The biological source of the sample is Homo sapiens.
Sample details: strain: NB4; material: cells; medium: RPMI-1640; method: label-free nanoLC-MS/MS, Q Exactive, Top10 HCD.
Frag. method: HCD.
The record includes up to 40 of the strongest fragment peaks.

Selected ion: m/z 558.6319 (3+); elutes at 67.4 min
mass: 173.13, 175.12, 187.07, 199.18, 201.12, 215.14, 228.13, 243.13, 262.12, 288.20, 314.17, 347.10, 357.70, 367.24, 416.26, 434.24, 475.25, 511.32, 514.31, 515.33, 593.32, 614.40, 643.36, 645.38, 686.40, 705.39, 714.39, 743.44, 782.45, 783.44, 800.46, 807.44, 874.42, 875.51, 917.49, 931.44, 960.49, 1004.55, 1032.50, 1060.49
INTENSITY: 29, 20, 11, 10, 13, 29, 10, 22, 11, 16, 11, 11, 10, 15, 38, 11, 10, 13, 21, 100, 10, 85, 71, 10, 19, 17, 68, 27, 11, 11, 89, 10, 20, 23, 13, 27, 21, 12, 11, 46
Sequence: RPLFEAC(+57.02)GEVVQIR
Certainty: near certain
Explained intensity: 75%; Species: Homo sapiens; Order taken from the database: R1-L3
Fragment assignments: y1 175.12, y2 288.20, y3 416.26, y4 515.33, y5 614.40, y6 743.44, y7 800.46, y8 960.49, b3 367.24, b4 514.31, b5 643.36, b6 714.39, b6(2+) 357.70, b7 874.42, b8 931.44, b9 1060.49, y7-18 782.45, y7-17 783.44, a6 686.40, a9 1032.50, int. GE 187.07, int. VQ 228.13, int. C(+57.02)GE 347.10